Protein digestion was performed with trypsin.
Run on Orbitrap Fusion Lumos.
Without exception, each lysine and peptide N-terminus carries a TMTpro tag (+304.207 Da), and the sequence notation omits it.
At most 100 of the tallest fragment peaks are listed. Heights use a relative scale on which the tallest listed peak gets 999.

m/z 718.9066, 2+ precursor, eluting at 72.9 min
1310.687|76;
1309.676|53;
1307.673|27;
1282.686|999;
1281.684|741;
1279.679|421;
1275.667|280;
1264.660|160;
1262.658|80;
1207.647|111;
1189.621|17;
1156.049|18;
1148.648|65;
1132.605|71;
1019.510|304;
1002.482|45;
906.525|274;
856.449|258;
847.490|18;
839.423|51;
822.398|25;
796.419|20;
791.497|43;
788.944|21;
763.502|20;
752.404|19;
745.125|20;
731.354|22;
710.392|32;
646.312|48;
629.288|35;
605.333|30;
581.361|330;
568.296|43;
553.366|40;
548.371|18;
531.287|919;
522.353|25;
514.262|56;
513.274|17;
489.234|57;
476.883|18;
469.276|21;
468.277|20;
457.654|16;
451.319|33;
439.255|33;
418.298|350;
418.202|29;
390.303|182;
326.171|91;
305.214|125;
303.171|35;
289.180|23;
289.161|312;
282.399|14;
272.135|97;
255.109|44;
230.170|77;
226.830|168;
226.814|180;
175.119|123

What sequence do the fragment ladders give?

Taking the precursor at m/z 718.9066 with its charge of 2+, we get a neutral mass of 1435.799 Da.

y ladder as read from the C-terminus, with water plus a proton (19.018) as the base:
y1 175.119: +156.101 = R
y2 289.161: +114.042 = N
y3 418.202: +129.041 = E
y4 531.287: +113.085 = L/I
y5 646.312: +115.025 = D
y7 856.449: +210.137 = a gap, perhaps L/I + P
y8 1019.510: +163.061 = Y
Interval from the last y ion to the full peptide (MH+): 417.30 = L/I with the terminal +304.21

b series, read from the N-terminus, beginning at a proton (1.007):
b1 418.298: +417.291 = L/I with the terminal +304.21
b2 581.361: +163.063 = Y
b4 791.497: +210.136 = a gap, perhaps L/I + P
b5 906.525: +115.028 = D
b7 1148.648: +242.123 = a gap, perhaps E + L/I
From the end of the b ladder to the whole peptide (MH+, less water): 270.15 = a gap, perhaps N + R

From these steps alone: LY[210.136 Da]DLENR. L stands for leucine or isoleucine, which have the same mass.

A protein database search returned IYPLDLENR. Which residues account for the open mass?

210.136 Da is PL, whose residues add up to 210.137.
Peptide mass: 1435.800 Da (calculated).

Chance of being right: 99%
Labelled peaks: y1 (175.119); y2 (289.161); y3 (418.202); y4 (531.287); y5 (646.312); y7 (856.449); y8 (1019.510); b1 (418.298); b2 (581.361); b4 (791.497); b5 (906.525); b7 (1148.648); y2-NH3 (272.135); y4-H2O (513.274); y4-NH3 (514.262); y5-NH3 (629.288); y7-NH3 (839.423); y8-NH3 (1002.482); a1 (390.303); a2 (553.366); a4 (763.502); p-NH3++ (710.392); int(PLD) (326.171); int(PLDL) (439.255); int(YPLD) (489.234); int(PLDLE) (568.296); tag ion (305.214)